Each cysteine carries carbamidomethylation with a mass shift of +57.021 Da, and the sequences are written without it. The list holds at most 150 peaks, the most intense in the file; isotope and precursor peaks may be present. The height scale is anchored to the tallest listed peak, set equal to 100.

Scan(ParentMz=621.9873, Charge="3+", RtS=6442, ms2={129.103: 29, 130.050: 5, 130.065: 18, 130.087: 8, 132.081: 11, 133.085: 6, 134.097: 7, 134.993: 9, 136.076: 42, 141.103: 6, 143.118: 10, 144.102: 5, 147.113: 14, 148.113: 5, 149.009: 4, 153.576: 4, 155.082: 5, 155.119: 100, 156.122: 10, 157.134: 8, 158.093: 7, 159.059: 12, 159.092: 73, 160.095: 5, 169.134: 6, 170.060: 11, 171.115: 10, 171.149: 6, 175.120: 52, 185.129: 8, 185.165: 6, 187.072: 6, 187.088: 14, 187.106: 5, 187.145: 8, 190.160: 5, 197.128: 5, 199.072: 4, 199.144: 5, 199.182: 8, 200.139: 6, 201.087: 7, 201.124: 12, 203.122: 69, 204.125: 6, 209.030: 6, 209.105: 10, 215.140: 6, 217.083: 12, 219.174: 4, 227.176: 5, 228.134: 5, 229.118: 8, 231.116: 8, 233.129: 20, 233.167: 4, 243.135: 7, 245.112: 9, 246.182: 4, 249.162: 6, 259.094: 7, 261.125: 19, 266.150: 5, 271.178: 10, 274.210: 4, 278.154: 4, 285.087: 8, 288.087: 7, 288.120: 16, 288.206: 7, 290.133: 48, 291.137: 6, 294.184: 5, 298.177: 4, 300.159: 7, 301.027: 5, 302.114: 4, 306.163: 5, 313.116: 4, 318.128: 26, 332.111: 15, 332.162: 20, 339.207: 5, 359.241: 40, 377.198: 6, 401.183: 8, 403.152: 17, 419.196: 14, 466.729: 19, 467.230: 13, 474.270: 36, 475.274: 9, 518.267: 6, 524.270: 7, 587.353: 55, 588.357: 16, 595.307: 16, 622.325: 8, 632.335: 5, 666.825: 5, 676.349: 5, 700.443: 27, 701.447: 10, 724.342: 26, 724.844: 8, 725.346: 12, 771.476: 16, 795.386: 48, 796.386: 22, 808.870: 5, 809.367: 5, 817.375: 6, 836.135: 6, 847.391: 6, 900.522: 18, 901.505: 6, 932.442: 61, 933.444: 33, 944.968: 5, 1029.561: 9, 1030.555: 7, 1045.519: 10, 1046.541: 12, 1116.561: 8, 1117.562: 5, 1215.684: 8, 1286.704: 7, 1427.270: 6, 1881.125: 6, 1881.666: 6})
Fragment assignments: 175.12 (y1), 288.21 (y2), 359.24 (y3), 474.27 (y4), 587.35 (y5), 294.18 (y5²⁺), 700.44 (y6), 771.48 (y7), 900.52 (y8), 1029.56 (y9), 1286.70 (y12), 318.13 (b2), 158.09 (y1-NH3), 271.18 (y2-NH3), 817.38 (b7-H2O), 290.13 (a2), 300.16 (int LDA), 332.16 (int PYA), 419.20 (int PYAS), 518.27 (int PYASV), 136.08 (imm. Y), 159.09 (imm. W), 160.10 (imm. W iso1), 291.14 (a2 iso1), 475.27 (y4 iso1), 588.36 (y5 iso1), 701.45 (y6 iso1)
Proposed peptide: MWPYASVEEALLDALR
Certainty: high, 99%
PTMs: none; Molecular formula: C85H130N20O25S; Precursor mass error: +8.8 ppm; Backbone bonds with an ion: 11 of 15; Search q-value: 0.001; Precursor neutral mass: 1862.940 Da; Order not fixed by the main ion series: M1-W2, P3-Y4, A5-V7
Probably co-isolated: VMWDTDAIHAEAFAMR/3 at m/z 621.96, with 231.12 (b2), 306.16 (y2), 377.20 (y3), 524.27 (y4), 595.31 (y5), 795.39 (y7), 932.44 (y8), 1116.56 (y10)

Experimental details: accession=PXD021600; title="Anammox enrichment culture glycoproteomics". The study covers Candidatus Kuenenia stuttgartensis and Candidatus Brocadia sapporoensis. Experimental condition: material: enrichment culture biomass. Proteolysis was carried out with trypsin. Mass spectrometer Q Exactive, fragmentation HCD.